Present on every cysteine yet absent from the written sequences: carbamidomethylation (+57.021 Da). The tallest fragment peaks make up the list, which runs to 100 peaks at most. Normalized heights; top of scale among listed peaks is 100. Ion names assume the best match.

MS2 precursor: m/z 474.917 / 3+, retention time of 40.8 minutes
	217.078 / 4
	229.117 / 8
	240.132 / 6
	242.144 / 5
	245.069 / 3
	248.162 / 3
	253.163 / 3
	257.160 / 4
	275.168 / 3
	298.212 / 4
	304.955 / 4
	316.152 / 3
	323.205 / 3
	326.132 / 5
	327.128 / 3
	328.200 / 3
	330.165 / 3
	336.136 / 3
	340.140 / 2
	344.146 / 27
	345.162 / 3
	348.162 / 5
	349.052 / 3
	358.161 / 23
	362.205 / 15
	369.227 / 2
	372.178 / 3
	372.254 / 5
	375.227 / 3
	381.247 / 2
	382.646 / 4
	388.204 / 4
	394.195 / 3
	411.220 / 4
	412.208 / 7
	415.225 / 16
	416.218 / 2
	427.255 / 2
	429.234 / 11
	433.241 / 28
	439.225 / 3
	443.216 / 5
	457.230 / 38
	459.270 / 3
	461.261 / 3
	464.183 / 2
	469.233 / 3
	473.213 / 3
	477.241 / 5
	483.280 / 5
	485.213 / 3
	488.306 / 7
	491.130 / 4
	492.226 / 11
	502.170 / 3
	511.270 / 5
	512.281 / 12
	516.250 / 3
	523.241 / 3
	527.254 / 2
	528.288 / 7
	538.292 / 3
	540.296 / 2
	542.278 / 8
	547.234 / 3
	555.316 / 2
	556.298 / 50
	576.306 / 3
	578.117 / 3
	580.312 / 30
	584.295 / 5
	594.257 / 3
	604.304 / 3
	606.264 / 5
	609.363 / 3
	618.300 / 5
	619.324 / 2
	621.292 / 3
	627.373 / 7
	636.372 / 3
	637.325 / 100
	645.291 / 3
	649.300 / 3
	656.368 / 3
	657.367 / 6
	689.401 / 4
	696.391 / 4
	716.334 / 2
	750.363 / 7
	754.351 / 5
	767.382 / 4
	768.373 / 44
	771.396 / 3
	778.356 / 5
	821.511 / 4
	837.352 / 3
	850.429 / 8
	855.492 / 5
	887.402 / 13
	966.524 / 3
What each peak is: 275.168 is y(2), 362.205 is y(3), 433.241 is y(4), 580.312 is y(5), 637.325 is y(6), 768.373 is y(7), 966.524 is y(9), 229.117 is b(2), 358.161 is b(3), 457.230 is b(4), 556.298 is b(5), 257.160 is y(2)-H2O, 415.225 is y(4)-H2O, 416.218 is y(4)-NH3, 619.324 is y(6)-H2O, 750.363 is y(7)-H2O, 850.429 is y(8)-NH3, 439.225 is b(4)-H2O, 538.292 is b(5)-H2O, 330.165 is a(3), 429.234 is a(4), 469.233 is prec-NH3 3+, 298.212 is int. VVV, 336.136 is int. MGF, 344.146 is int. DEV, 427.255 is int. EVVV, 443.216 is int. DEVV
Proposed peptides:
1) LDEVVVMGFASQK (confident, 99%)
Modified residues: none
Monoisotopic mass: 1421.7225 Da
Matched intensity: 60%
Bonds covered: 10 of 12
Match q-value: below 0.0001
Species: Flavobacterium johnsoniae
Measured neutral mass: 1421.729 Da

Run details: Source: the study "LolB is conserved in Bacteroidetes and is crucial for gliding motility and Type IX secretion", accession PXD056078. Species sampled: Flavobacterium johnsoniae. Enzymatic digestion was performed using trypsin. Instrument = timsTOF Pro.